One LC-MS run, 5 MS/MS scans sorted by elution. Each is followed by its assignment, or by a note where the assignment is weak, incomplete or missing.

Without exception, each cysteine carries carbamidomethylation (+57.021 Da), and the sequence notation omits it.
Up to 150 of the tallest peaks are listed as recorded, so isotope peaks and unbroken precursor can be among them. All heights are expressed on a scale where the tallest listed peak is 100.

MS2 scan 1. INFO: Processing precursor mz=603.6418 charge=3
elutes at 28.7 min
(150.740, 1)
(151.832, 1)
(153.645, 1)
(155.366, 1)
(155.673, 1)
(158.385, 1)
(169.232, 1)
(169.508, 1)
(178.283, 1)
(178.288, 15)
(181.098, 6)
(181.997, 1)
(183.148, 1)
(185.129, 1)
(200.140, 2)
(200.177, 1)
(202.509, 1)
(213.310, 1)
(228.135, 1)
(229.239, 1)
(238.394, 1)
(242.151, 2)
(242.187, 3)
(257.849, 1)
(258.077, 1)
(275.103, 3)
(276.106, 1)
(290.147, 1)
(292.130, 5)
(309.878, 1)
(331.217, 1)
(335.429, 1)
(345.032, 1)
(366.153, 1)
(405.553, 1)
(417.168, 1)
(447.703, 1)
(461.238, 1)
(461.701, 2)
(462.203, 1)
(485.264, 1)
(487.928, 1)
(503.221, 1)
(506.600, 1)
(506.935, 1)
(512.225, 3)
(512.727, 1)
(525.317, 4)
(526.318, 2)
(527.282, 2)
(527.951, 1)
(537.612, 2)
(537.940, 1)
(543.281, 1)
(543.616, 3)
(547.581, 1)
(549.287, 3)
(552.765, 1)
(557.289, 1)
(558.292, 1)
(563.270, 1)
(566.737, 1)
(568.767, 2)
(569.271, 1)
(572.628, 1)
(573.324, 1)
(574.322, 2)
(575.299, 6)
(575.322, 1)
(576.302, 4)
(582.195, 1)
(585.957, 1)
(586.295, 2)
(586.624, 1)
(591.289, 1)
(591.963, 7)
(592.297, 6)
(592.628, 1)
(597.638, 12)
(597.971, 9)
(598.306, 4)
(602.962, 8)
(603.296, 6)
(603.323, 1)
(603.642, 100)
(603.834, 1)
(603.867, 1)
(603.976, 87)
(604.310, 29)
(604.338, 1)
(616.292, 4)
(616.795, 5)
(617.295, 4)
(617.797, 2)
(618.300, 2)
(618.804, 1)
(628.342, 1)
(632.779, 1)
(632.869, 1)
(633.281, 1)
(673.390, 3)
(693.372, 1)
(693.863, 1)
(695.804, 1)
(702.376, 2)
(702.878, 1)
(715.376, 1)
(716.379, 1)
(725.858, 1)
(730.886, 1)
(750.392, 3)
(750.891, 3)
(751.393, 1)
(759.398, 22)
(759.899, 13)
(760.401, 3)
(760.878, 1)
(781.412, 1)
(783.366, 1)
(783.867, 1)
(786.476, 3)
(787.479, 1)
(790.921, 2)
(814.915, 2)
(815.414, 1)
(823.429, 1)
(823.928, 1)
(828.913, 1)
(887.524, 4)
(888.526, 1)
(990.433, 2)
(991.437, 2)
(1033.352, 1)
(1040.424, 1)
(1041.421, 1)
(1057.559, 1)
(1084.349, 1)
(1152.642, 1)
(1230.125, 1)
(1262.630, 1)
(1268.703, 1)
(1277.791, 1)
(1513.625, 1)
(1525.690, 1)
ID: YQGGHNAGHTLVINGE(me)K, strong
Chemical formula: C78H121N25O25; Precursor neutral mass: 1807.904 Da
What each peak is: b2-NH3 (275.103) | b2-NH3 iso1 (276.106) | b2 (292.130) | int. GGHN (366.153) | y4 (461.238) | b9++ (461.701) | b9++ iso1 (462.203) | b10-H2O++ (503.221) | y15+++ (506.600) | y15+++ iso1 (506.935) | b10++ (512.225) | b10++ iso1 (512.727) | y16+++ (549.287) | b11++ (568.767) | b11++ iso1 (569.271) | y5 (574.322) | y5 iso1 (575.322) | prec-H2O+++ (597.638) | prec-H2O+++ iso1 (597.971) | prec-H2O+++ iso2 (598.306) | prec+++ (603.642) | prec+++ iso1 (603.976) | prec+++ iso2 (604.310) | y6 (673.390) | y13-H2O++ (693.372) | y13-NH3++ (693.863) | y13++ (702.376) | y13++ iso1 (702.878) | y14++ (730.886) | y15-H2O++ (750.392) | y15-H2O++ iso1 (750.891) | y15-H2O++ iso2 (751.393) | y15++ (759.398) | y15++ iso1 (759.899) | y15++ iso2 (760.401) | y7 (786.476) | y7 iso1 (787.479) | y16-NH3++ (814.915) | y16-NH3++ iso1 (815.414) | y16++ (823.429) | y16++ iso1 (823.928) | y8 (887.524) | y8 iso1 (888.526) | y11 (1152.642)

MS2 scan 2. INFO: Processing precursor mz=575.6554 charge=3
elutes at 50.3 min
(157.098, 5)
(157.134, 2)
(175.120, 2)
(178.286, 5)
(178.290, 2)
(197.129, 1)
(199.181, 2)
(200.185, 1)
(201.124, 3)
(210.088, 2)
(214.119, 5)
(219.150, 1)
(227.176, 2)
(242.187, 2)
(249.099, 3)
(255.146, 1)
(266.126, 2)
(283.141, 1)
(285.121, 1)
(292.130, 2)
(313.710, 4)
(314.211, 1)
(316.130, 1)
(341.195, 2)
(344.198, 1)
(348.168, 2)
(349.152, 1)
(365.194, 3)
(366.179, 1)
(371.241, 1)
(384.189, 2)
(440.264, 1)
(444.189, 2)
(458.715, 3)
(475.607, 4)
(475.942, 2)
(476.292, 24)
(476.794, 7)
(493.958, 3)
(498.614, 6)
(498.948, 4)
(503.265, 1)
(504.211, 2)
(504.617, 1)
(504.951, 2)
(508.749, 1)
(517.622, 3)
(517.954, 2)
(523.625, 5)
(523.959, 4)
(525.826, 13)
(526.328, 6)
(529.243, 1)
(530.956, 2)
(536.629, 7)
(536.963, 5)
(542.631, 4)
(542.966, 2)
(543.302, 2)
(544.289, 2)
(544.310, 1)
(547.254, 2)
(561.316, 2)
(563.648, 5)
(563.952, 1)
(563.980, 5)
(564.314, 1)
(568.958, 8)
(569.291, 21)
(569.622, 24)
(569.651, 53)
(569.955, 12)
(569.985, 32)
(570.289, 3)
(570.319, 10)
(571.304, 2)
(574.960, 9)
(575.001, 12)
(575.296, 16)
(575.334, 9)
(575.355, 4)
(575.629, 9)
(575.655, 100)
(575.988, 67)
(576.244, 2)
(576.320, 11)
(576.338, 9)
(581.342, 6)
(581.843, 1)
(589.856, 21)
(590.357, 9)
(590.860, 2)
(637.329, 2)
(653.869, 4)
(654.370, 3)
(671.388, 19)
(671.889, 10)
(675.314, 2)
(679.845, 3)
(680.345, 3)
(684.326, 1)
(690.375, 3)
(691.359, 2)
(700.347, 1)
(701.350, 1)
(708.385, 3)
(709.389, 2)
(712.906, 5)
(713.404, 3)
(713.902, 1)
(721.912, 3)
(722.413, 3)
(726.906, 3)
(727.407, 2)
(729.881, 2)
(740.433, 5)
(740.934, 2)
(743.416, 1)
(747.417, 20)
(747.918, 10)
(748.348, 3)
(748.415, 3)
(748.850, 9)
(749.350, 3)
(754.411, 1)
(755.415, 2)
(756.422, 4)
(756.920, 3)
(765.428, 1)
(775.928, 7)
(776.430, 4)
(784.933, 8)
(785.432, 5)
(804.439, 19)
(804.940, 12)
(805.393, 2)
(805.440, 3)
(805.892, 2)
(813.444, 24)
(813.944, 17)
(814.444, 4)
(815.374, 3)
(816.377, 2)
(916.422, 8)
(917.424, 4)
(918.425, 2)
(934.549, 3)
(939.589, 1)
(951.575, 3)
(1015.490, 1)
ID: VGGST(-h2o)YQVPVEVRPVR, weak; alternatively VGGS(-h2o)TYQVPVEVRPVR, very weak
Precursor neutral mass: 1723.944 Da
What each peak is, assuming the first: b2 (157.098) | y1 (175.120) | int. VP (197.129) | b3 (214.119) | b4-H2O (283.141) | int. GGST(-h2o) (285.121) | int. YQ (292.130) | y5++ (313.710) | y5++ iso1 (314.211) | b5-H2O (366.179) | y3 (371.241) | b5 (384.189) | y8++ (476.292) | y8++ iso1 (476.794) | y13+++ (504.617) | y13+++ iso1 (504.951) | y14+++ (523.625) | y14+++ iso1 (523.959) | y9++ (525.826) | y9++ iso1 (526.328) | b6-H2O (529.243) | y15+++ (542.631) | y15+++ iso1 (542.966) | y15+++ iso2 (543.302) | b6 (547.254) | prec-H2O+++ (569.651) | prec-H2O+++ iso1 (569.985) | prec-H2O+++ iso2 (570.319) | prec+++ (575.655) | prec+++ iso1 (575.988) | prec+++ iso2 (576.320) | y10-NH3++ (581.342) | y10-NH3++ iso1 (581.843) | y10++ (589.856) | y10++ iso1 (590.357) | y10++ iso2 (590.860) | y11++ (671.388) | y11++ iso1 (671.889) | b7 (675.314) | y12++ (712.906) | y12++ iso1 (713.404) | y12++ iso2 (713.902) | y13-H2O++ (747.417) | y13-H2O++ iso1 (747.918) | y13-H2O++ iso2 (748.415) | y13++ (756.422) | y13++ iso1 (756.920) | b15++ (775.928) | b15++ iso1 (776.430) | y14++ (784.933) | y14++ iso1 (785.432) | y15-H2O++ (804.439) | y15-H2O++ iso1 (804.940) | y15-H2O++ iso2 (805.440) | y15++ (813.444) | y15++ iso1 (813.944) | y15++ iso2 (814.444) | y8-NH3 (934.549) | y8 (951.575)

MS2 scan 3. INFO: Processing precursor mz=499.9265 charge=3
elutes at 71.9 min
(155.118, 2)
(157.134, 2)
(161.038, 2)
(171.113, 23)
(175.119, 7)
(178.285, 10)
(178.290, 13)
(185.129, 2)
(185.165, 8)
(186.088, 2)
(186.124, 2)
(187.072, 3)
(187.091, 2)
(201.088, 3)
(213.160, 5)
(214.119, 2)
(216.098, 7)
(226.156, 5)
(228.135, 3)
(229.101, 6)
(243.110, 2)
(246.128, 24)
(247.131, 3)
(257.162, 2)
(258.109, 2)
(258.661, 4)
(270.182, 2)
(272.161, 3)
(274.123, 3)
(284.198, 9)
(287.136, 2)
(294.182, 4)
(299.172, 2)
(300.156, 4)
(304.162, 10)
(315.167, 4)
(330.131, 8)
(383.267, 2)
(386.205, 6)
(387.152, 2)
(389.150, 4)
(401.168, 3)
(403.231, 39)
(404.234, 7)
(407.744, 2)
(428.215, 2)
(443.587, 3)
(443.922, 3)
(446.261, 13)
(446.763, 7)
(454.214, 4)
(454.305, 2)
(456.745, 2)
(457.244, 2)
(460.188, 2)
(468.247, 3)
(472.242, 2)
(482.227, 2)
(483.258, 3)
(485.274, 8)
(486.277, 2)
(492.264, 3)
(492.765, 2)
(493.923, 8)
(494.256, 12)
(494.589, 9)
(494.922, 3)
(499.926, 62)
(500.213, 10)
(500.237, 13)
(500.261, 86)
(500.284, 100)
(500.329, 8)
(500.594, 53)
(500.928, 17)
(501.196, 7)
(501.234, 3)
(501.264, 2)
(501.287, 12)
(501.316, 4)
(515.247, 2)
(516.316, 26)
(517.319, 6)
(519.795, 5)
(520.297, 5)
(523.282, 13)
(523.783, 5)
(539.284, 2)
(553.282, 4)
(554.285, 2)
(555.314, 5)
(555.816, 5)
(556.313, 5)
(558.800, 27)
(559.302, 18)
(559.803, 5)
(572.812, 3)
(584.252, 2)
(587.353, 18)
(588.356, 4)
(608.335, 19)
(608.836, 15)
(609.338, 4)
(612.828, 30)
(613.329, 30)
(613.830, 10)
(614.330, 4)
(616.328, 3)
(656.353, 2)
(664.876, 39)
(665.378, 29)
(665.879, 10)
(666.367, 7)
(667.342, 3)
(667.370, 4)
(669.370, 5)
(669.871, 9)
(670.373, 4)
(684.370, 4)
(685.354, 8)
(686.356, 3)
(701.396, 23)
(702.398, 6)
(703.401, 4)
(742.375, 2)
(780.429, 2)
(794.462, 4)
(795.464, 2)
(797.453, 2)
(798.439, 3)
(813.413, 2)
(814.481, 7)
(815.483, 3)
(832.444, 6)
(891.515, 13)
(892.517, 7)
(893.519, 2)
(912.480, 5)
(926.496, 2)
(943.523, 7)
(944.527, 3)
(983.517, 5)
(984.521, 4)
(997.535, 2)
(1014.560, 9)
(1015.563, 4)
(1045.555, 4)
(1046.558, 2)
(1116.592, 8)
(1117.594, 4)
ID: CLDAFPKLVCFK, very strong
Chemical formula: C69H108N16O17S2; Precursor neutral mass: 1496.758 Da
What each peak is: a2 (246.128) | a2 iso1 (247.131) | b2 (274.123) | y2 (294.182) | int. LDA (300.156) | b3 (389.150) | y7++ (446.261) | y7++ iso1 (446.763) | y3 (454.214) | b4 (460.188) | prec-H2O+++ (493.923) | prec-H2O+++ iso1 (494.256) | prec-H2O+++ iso2 (494.589) | prec-H2O+++ iso3 (494.922) | prec+++ (499.926) | prec+++ iso1 (500.261) | prec+++ iso2 (500.594) | prec+++ iso3 (500.928) | int. KLVC (501.287) | y8++ (519.795) | y8++ iso1 (520.297) | y4 (553.282) | y4 iso1 (554.285) | y9++ (555.314) | y9++ iso1 (555.816) | y9++ iso2 (556.313) | y10++ (612.828) | y10++ iso1 (613.329) | y10++ iso2 (613.830) | y10++ iso3 (614.330) | y5 (666.367) | y5 iso1 (667.370) | y11++ (669.370) | y6 (794.462) | y6 iso1 (795.464) | y7 (891.515) | y7 iso1 (892.517) | y7 iso2 (893.519)

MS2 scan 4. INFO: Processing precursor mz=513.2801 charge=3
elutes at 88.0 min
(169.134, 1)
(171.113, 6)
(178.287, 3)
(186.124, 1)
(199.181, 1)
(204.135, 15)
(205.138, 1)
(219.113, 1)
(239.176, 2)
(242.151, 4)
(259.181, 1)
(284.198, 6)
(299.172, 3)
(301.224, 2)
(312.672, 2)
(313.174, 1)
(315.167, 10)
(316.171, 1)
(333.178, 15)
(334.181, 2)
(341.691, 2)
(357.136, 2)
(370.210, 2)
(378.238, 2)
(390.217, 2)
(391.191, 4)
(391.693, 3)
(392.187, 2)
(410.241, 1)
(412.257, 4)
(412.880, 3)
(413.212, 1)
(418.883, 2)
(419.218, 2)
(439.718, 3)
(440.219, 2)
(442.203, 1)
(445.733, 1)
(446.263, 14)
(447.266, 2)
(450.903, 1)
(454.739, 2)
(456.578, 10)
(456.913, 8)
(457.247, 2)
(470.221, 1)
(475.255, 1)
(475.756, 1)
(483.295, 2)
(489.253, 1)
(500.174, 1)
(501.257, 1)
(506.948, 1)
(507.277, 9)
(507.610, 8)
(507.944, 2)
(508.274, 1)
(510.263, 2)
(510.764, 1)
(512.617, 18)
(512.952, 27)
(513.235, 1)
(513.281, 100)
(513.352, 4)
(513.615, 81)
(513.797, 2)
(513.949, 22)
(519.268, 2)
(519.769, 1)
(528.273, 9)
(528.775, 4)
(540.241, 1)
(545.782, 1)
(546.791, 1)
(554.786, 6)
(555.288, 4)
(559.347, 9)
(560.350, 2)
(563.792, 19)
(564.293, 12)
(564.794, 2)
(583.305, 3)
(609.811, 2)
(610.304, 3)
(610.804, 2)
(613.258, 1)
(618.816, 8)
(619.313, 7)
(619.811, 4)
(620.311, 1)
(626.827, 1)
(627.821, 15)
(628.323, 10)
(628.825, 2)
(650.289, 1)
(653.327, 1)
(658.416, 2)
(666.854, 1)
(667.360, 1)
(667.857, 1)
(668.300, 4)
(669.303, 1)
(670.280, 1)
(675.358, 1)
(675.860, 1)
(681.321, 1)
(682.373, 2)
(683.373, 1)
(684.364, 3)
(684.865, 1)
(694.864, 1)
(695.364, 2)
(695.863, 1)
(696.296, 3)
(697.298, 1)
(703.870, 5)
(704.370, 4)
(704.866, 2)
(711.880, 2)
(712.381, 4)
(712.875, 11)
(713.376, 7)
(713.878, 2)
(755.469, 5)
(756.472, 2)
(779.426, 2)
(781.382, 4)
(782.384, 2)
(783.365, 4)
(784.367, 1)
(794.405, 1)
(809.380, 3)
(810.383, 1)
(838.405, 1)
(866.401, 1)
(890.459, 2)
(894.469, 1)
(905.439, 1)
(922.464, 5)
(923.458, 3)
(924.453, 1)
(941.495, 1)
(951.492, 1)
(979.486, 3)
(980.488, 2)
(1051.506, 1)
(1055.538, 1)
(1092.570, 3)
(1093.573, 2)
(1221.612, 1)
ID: LGIQAFEPVLIEGK with an aluminium ion in place of three protons (+23.958 Da) (unlocalised), strong
Precursor neutral mass: 1536.818 Da
What each peak is: b2 (171.113) | y2-H2O (186.124) | y2 (204.135) | y2 iso1 (205.138) | int. AF (219.113) | int. IQ (242.151) | b3 (284.198) | int. GIQ (299.172) | y3-H2O (315.167) | y3-H2O iso1 (316.171) | y3 (333.178) | y3 iso1 (334.181) | int. GIQA (370.210) | y7++ (378.238) | b4 (412.257) | y11+++ (418.883) | y11+++ iso1 (419.218) | y8-H2O++ (445.733) | y4 (446.263) | y4 iso1 (447.266) | y8++ (454.739) | y12+++ (456.578) | y12+++ iso1 (456.913) | y12+++ iso2 (457.247) | b5 (483.295) | int. QAFE(al) (500.174) | prec-H2O+++ (507.277) | prec-H2O+++ iso1 (507.610) | prec-H2O+++ iso2 (507.944) | prec-H2O+++ iso3 (508.274) | prec+++ (513.281) | prec+++ iso1 (513.615) | prec+++ iso2 (513.949) | y9-H2O++ (519.268) | y9-H2O++ iso1 (519.769) | y9++ (528.273) | y9++ iso1 (528.775) | y10-H2O++ (554.786) | y10-H2O++ iso1 (555.288) | y5 (559.347) | y5 iso1 (560.350) | y10++ (563.792) | y10++ iso1 (564.293) | y10++ iso2 (564.794) | y11-H2O++ (618.816) | y11-H2O++ iso1 (619.313) | y11-H2O++ iso2 (619.811) | y11-H2O++ iso3 (620.311) | y11++ (627.821) | y11++ iso1 (628.323) | y11++ iso2 (628.825) | y6 (658.416) | y12-H2O++ (675.358) | y12-H2O++ iso1 (675.860) | y12++ (684.364) | y12++ iso1 (684.865) | y13-H2O++ (703.870) | y13-H2O++ iso1 (704.370) | y13-H2O++ iso2 (704.866) | y13++ (712.875) | y13++ iso1 (713.376) | y13++ iso2 (713.878) | y7 (755.469) | y7 iso1 (756.472) | b7 (783.365) | b7 iso1 (784.367) | y8-H2O (890.459) | a9 (951.492) | b9 (979.486) | b9 iso1 (980.488) | y9 (1055.538) | b10 (1092.570) | b10 iso1 (1093.573)

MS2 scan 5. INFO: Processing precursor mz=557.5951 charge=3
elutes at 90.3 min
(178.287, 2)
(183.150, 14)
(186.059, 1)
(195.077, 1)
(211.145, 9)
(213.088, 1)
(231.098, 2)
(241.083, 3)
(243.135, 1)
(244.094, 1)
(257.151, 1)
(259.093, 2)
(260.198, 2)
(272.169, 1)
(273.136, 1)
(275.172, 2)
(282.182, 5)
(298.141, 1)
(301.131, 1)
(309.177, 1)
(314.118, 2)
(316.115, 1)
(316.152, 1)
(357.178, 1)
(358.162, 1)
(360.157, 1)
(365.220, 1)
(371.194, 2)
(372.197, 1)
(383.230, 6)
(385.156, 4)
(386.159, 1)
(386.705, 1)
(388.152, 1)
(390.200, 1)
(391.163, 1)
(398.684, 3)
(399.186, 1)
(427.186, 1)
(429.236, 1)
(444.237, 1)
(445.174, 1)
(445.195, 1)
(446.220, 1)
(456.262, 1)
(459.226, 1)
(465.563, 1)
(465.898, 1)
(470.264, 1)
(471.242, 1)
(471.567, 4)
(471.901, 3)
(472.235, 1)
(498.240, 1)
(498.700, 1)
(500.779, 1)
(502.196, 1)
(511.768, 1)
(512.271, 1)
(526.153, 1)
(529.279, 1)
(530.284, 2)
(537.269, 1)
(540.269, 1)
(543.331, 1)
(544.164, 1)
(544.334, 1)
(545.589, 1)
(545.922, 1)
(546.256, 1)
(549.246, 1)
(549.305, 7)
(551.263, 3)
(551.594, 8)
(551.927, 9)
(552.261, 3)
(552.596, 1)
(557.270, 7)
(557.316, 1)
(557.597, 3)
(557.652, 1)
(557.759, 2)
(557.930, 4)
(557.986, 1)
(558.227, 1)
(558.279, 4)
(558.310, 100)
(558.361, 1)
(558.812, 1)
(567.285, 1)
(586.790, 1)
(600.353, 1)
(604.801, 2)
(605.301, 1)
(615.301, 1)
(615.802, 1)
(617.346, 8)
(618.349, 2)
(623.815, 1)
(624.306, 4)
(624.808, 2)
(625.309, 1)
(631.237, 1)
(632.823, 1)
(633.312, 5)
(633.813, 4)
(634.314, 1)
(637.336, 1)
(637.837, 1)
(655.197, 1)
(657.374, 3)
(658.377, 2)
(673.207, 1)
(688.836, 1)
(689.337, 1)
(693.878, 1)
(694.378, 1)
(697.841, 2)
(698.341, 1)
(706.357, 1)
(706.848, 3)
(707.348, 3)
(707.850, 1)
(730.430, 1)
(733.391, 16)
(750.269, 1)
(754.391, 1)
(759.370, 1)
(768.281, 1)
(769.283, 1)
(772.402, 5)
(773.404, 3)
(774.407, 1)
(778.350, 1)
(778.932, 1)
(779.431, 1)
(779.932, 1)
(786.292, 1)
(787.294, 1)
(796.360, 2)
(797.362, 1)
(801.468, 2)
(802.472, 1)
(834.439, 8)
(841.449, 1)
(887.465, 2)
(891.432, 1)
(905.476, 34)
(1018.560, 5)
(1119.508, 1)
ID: EEFGGELIDGGPWLK, carrying an aluminium ion in place of three protons (+23.958 Da) at an undetermined site, strong
Precursor neutral mass: 1669.763 Da
What each peak is: a2 (231.098) | b2-H2O (241.083) | b2 (259.093) | y2 (260.198) | y4++ (272.169) | y7++ (386.705) | b3-H2O (388.152) | int. EFGG (391.163) | b4-H2O (445.174) | y13+++ (471.567) | y13+++ iso1 (471.901) | y13+++ iso2 (472.235) | b5-H2O (502.196) | y4 (543.331) | y4 iso1 (544.334) | prec-H2O+++ (551.594) | prec-H2O+++ iso1 (551.927) | prec-H2O+++ iso2 (552.261) | prec-H2O+++ iso3 (552.596) | prec+++ (557.597) | prec+++ iso1 (557.930) | y10-H2O++ (567.285) | y5 (600.353) | y11++ (604.801) | y11++ iso1 (605.301) | y12-H2O++ (624.306) | y12-H2O++ iso1 (624.808) | y12-H2O++ iso2 (625.309) | y12++ (633.312) | y12++ iso1 (633.813) | y12++ iso2 (634.314) | b6-H2O (655.197) | y6 (657.374) | y6 iso1 (658.377) | b6 (673.207) | y13-H2O++ (697.841) | y13-H2O++ iso1 (698.341) | y13++ (706.848) | y13++ iso1 (707.348) | y13++ iso2 (707.850) | y7-H2O (754.391) | b7-H2O (768.281) | b7-H2O iso1 (769.283) | y7 (772.402) | y7 iso1 (773.404) | y7 iso2 (774.407) | b7 (786.292) | b7 iso1 (787.294)

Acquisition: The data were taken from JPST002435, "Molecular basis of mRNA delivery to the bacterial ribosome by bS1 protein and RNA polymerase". Sample origin: Escherichia coli. Peptides were generated by digestion with trypsin. The instrument in this experiment was Orbitrap Fusion Lumos; ions were fragmented by HCD.